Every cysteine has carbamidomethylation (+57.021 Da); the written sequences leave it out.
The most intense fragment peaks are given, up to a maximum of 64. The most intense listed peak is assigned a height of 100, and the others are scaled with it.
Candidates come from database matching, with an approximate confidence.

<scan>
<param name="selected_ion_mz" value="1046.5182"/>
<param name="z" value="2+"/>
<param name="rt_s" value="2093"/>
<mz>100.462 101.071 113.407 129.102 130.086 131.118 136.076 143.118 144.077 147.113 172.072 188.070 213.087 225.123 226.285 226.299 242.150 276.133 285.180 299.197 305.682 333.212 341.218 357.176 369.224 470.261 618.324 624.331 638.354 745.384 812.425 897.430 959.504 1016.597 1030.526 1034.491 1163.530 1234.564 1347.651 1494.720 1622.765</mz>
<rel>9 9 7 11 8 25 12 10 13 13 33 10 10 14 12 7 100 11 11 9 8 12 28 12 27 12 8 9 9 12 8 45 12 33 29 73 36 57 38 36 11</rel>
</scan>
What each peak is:
- immonium Q, 101.071
- y1-H2O, 129.102
- y1-NH3, 130.086
- immonium Y, 136.076
- y1, 147.113
- b2-NH3, 225.123
- b2, 242.150
- int QF, 276.133
- y3, 333.212
- b3, 341.218
- int QVE, 357.176
- b4, 470.261
- y5, 624.331
- b6, 745.384
- y8, 897.430
- y9, 1034.491
- y10, 1163.530
- y11, 1234.564
- y12, 1347.651
- y13, 1494.720
- y14, 1622.765
Sequence: LQVEQFLAEHGSEYQSVK
Assignment confidence: very high
PTMs: none
Chemical formula: C93H142N24O31
Theoretical neutral mass: 2091.0273 Da
Precursor mass error: -2.6 ppm
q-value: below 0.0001
Observed mass: 2091.022 Da
Order not shown by the fragments: L1-Q2, G11-E13, Y14-Q15, S16-V17

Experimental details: Species: Mus musculus. A biotinylated, photoreactive chemoproteomics probe mimicking the osteogenic oxysterol 20(S)-hydroxycholesterol was used to map its protein interactors in membranes of living mouse fibroblasts. Probe pulldowns with competition by 20(S)-hydroxycholesterol and related sterols were quantified by TMT multiplexing or label-free analysis. The sample: strain: NIH3T3; material: cell lysate; extract: biotinylated 20(S)-hydroxycholesterol probe pulldown. Protein cleavage by trypsin. Note that fragmentation was by HCD.